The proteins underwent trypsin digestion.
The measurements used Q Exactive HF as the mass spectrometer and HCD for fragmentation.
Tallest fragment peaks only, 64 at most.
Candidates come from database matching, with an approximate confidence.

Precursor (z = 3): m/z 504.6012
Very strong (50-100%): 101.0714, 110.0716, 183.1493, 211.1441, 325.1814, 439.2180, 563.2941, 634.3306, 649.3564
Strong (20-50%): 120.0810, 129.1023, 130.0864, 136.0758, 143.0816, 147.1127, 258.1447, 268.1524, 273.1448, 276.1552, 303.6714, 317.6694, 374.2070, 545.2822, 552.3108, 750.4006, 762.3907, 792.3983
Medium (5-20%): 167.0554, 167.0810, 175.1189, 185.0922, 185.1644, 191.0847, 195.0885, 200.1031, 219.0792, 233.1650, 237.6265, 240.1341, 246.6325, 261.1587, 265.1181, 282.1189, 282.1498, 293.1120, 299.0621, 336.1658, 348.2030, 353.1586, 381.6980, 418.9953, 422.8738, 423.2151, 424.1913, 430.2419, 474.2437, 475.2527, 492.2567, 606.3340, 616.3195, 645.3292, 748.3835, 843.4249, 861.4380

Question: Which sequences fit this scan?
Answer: PLHGSAAQTPLYEK, probability 99%

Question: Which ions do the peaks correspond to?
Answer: 101.0714: imm Q; 110.0716: imm H; 129.1023: y1-H2O; 130.0864: y1-NH3; 136.0758: imm Y; 143.0816: int(AA); 147.1127: y1; 183.1493: a2; 195.0885: int(HG); 200.1031: int(AQ); 211.1441: b2; 237.6265: b5-H2O(2+); 246.6325: b5(2+); 258.1447: y2-H2O; 265.1181: int(YE-CO); 273.1448: b6-H2O(2+); 276.1552: y2; 282.1189: int(HGS); 282.1498: b6(2+); 293.1120: int(YE); 317.6694: b7(2+); 325.1814: y5(2+); 348.2030: b3; 353.1586: int(HGSA); 374.2070: int(PLY); 381.6980: b8(2+); 423.2151: b9-H2O(2+); 439.2180: y3; 474.2437: b5-H2O; 475.2527: y8(2+); 492.2567: b5; 545.2822: b6-H2O; 563.2941: b6; 606.3340: a7; 616.3195: b7-H2O; 634.3306: b7; 649.3564: y5; 750.4006: y6; 762.3907: b8; 861.4380: y7-NH3

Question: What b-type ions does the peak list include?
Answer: b2, b3, b5, b6, b7 and b8.

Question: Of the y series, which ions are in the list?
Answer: y1, y2, y3, y5, y6 and y8.